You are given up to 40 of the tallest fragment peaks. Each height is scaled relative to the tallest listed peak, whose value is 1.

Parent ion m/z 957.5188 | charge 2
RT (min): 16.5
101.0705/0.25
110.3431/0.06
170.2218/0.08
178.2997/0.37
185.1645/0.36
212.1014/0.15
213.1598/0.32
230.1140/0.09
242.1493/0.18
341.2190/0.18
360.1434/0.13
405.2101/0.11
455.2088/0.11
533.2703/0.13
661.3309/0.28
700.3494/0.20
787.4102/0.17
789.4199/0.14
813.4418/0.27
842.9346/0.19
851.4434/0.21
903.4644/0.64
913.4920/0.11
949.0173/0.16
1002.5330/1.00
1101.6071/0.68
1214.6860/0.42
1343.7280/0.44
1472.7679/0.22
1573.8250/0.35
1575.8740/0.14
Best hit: VLQTEELVVNKQQRET, probability 99%
Modified residues: none
Monoisotopic mass: 1913.0218 Da
Precursor mass error: +0.6 ppm
Share of listed intensity explained: 89%
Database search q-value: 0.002
From protein: Semenogelin-2 (SEMG2, Q02383)
Residues: 195-210
Precursor neutral mass: 1913.023 Da
Cleavage: one end was not made by the enzyme
Residues whose order the peaks leave open: V1-L2, R14-T16
Peaks accounted for: 101.0705 = imm. Q; 185.1645 = a2; 212.1014 = internal QT-H2O; 213.1598 = b2; 230.1140 = internal QT; 242.1493 = internal LQ; 341.2190 = b3; 360.1434 = internal TEE; 405.2101 = y3; 533.2703 = y4; 661.3309 = y5; 700.3494 = b6; 787.4102 = y13^2; 789.4199 = y6; 813.4418 = b7; 842.9346 = y14-NH3^2; 851.4434 = y14^2; 903.4644 = y7; 949.0173 = precursor-NH3^2; 1002.5330 = y8; 1101.6071 = y9; 1214.6860 = y10; 1343.7280 = y11; 1472.7679 = y12; 1573.8250 = y13

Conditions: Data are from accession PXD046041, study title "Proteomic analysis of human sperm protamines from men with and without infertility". The sample material stems from Homo sapiens. Sample details: material: sperm; extract: acid-extracted protamines, gel bands of protamine 1 and 2. The digesting enzyme was chymotrypsin. Analysis was carried out on Orbitrap Fusion Lumos.